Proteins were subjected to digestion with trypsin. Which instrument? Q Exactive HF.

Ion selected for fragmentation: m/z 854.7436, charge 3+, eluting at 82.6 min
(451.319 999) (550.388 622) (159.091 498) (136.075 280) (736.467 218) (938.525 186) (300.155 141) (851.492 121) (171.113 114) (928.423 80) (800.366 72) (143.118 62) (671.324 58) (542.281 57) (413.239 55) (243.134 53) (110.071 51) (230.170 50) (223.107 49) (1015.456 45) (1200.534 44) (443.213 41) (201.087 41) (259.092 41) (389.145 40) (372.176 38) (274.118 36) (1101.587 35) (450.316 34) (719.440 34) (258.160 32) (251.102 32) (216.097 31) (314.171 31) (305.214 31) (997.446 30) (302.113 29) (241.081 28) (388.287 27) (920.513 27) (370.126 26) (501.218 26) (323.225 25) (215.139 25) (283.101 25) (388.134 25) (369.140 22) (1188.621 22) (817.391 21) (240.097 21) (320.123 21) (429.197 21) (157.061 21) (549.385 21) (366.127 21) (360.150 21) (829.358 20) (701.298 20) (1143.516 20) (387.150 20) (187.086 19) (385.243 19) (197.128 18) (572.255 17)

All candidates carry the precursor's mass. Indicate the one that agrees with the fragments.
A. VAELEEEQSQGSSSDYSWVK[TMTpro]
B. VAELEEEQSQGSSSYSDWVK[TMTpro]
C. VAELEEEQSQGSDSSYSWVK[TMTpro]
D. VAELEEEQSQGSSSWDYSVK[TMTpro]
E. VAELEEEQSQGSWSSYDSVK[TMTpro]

(B)
Matched fragment ions of the b and y series: 15 for A, 17 for B, 13 for C, 14 for D and 12 for E.

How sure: near certain
Assignments:
- imm Y, 136.075
- a2+, 143.118
- imm W, 159.091
- b2+, 171.113
- internal-AE, 201.087
- internal-EL-CO, 215.139
- internal-QS, 216.097
- internal-SY-CO, 223.107
- internal-EE-H2O, 241.081
- internal-EL, 243.134
- internal-SY, 251.102
- internal-EE, 259.092
- internal-DW-CO, 274.118
- b3+, 300.155
- internal-DW, 302.113
- intact tag, 305.214
- internal-AEL, 314.171
- internal-SQGS, 360.150
- internal-YSD, 366.127
- internal-EEQ-H2O, 369.140
- internal-EEE-H2O, 370.126
- internal-ELE, 372.176
- a4+, 385.243
- internal-EEQ, 387.150
- internal-EEE, 388.134
- internal-SDW, 389.145
- b4+, 413.239
- internal-AELE, 443.213
- y1+, 451.319
- internal-ELEE, 501.218
- b5+, 542.281
- y2+, 550.388
- b6+, 671.324
- y3-NH3+, 719.440
- y3+, 736.467
- b7+, 800.366
- y4+, 851.492
- y5-H2O+, 920.513
- b8+, 928.423
- y5+, 938.525
- b9-H2O+, 997.446
- b9+, 1015.456
- y6+, 1101.587
- b10+, 1143.516
- y7+, 1188.621
- b11+, 1200.534